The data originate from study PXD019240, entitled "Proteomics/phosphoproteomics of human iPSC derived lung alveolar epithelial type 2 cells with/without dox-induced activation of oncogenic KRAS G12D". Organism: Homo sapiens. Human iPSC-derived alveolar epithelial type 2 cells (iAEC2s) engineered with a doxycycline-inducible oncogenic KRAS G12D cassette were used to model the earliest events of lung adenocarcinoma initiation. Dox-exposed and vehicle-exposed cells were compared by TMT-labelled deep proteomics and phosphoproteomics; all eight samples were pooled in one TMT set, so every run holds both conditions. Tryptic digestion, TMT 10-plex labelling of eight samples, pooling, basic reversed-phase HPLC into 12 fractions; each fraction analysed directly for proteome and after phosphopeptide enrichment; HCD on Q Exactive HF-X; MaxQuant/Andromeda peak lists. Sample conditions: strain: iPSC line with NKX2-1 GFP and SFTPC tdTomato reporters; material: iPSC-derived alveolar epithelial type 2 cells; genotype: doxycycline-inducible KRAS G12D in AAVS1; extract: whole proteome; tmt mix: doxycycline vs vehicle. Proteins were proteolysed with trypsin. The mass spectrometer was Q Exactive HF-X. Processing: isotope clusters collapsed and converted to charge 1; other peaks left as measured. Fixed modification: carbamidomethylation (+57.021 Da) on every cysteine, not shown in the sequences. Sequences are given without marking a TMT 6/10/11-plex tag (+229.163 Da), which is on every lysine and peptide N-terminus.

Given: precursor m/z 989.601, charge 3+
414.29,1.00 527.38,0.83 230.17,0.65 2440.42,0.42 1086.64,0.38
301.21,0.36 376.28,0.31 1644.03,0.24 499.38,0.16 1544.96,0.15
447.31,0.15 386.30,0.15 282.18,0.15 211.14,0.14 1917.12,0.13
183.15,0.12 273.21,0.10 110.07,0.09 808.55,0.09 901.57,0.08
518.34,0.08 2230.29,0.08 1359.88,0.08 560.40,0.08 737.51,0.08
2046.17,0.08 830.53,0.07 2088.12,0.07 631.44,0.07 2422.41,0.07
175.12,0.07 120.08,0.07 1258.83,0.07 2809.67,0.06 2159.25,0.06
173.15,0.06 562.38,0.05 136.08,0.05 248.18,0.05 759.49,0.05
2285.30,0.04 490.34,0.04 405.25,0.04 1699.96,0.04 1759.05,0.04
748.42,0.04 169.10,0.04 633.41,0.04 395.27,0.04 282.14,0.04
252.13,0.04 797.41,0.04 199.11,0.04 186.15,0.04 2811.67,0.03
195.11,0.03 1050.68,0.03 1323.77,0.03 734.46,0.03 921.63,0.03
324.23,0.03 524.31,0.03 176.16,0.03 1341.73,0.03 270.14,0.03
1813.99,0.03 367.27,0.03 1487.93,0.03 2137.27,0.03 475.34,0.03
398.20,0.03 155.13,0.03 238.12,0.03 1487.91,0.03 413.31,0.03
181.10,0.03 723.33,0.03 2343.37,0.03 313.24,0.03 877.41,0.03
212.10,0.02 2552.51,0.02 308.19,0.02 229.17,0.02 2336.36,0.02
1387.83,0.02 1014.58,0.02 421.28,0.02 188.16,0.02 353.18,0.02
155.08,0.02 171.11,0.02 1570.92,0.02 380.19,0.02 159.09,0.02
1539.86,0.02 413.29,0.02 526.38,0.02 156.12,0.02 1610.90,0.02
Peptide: ALIPLALEGTDVGQTKAAQALAK [99%]
Matched intensity: 73%
Cleavages seen: 21 of 22
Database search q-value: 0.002
Protein match: Protein unc-45 homolog A (UNC45A, Q9H3U1)
Species: Homo sapiens
Measured neutral mass: 2965.781 Da
Order not shown by the fragments: G9-T10
Ion assignments: 414.29 = b2, 527.38 = b3, 230.17 = whole tag, 2440.42 = y20, 301.21 = b1, 376.28 = y1, 1644.03 = y12, 499.38 = a3, 1544.96 = y11, 447.31 = y2, 386.30 = a2, 282.18 = int. PLA, 211.14 = int. IP, 1917.12 = y15, 183.15 = int. IP-CO, 273.21 = a1, 808.55 = b6, 901.57 = y7, 2230.29 = y18, 1359.88 = y9, 560.40 = y3, 737.51 = b5, 2046.17 = y16, 830.53 = y6, 631.44 = y4, 2422.41 = y20-H2O, 1258.83 = y8, 2159.25 = y17, 759.49 = y5, 1759.05 = y13, 395.27 = int. IPLA, 1050.68 = b8, 1323.77 = b11, 921.63 = b7, 324.23 = int. LIP, 524.31 = int. PLALE, 1487.93 = y10, 2137.27 = b17, 2343.37 = y19, 2336.36 = b19, 1014.58 = y16-H2O++